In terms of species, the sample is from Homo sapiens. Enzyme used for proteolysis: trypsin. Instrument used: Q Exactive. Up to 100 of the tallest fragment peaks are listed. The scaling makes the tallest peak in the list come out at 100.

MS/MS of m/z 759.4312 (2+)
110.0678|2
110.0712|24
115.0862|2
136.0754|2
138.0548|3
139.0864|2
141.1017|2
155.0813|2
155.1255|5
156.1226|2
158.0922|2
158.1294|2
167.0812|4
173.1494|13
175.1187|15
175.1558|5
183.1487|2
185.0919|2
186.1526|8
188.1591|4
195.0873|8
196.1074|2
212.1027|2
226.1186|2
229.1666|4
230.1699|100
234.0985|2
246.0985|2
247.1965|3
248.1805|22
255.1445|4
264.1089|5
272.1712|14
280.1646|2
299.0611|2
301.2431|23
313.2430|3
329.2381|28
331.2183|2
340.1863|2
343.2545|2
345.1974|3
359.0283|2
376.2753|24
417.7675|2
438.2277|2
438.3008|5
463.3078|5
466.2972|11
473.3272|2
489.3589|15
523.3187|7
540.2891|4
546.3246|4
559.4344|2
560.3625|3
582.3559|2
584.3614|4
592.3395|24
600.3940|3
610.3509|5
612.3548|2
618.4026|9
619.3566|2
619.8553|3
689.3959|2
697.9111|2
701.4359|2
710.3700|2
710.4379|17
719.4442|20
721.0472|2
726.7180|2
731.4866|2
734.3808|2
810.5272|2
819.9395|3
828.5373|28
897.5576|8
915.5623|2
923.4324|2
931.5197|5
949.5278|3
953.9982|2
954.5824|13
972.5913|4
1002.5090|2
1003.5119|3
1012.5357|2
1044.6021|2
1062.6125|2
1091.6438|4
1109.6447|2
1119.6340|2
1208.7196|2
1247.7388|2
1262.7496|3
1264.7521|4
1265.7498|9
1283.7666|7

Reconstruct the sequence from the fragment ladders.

The 2+ precursor at m/z 759.4312 corresponds to a neutral mass of 1516.848 Da.

We read the y series from the C-terminus, starting from water plus a proton (19.018):
y1 376.2753: +357.2575 = K(+229.16)
y2 489.3589: +113.0836 = L/I
y3 618.4026: +129.0437 = E
y4 731.4866: +113.0840 = L/I
y5 828.5373: +97.0507 = P
Taking the last y ion from MH+ leaves 689.32 = a gap, not read here

b fragments, read from the N-terminus, starting with one proton (1.007):
b1 329.2381: +328.2308 = V with the terminal +229.16
b2 466.2972: +137.0591 = H
b3 523.3187: +57.0215 = G

From b 523.3187, y 828.5373 and the neutral mass: 167.01 = S(+79.97)

Result: (+229.16)-VHGS(+79.97)PLELK(+229.16), 1516.842 Da (calculated). The ladders do not distinguish L from I.

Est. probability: 99%
What each peak is: Imm-H (110.0712) | internal-HG (195.0873) | whole tag (230.1699) | a1 (301.2431) | b1 (329.2381) | internal-PLE (340.1863) | b5-98(2+) (345.1974) | y1 (376.2753) | a2 (438.3008) | b2 (466.2972) | y2 (489.3589) | b3 (523.3187) | y8-98(2+) (546.3246) | b4-98 (592.3395) | y3-18 (600.3940) | y3 (618.4026) | b5-98 (689.3959) | p-98(2+) (710.4379) | y4 (731.4866) | y5-18 (810.5272) | y5 (828.5373) | y6-98 (897.5576) | b7-98 (931.5197) | y7-98 (954.5824) | b8-98 (1044.6021) | y8-98 (1091.6438)